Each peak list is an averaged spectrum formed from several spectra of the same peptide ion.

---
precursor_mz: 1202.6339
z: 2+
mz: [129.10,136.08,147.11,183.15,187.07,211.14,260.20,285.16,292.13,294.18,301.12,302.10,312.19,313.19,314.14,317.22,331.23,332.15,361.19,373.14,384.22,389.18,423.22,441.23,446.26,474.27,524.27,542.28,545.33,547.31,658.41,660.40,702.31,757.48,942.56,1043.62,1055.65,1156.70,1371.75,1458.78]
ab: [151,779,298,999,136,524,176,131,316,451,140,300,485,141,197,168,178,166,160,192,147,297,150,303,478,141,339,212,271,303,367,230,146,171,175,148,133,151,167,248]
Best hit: AGYPITETLSGSGDLGQVLVDAIK (0.99)
Mods: none
Intensity explained: 60%
Protein: Universal stress protein A (uspA, P0AED0)
Species: Escherichia coli
Order not shown by the fragments: A1-Y3, I5-L9, G11-D14, G16-Q17
Peak annotations:
- immonium Y, 136.08
- int PIT, 312.19
- y4, 446.26
- int PIT-H2O, 294.18
- y6, 658.41
- b3, 292.13
- int PITE, 441.23
- y1, 147.11
- b4, 389.18
- y5, 545.33
- y15, 1458.78
- int PITET, 542.28
- int TET-H2O, 314.14
- y3, 331.23
- y2, 260.20
- y9, 942.56
- y7, 757.48
- y14, 1371.75
- int TET, 332.15
- a4, 361.19
- y1-H2O, 129.10
- int PIT 13C, 313.19
- y10, 1055.65
- int GQV, 285.16

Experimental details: Source species: Escherichia coli. Which fragmentation method? HCD.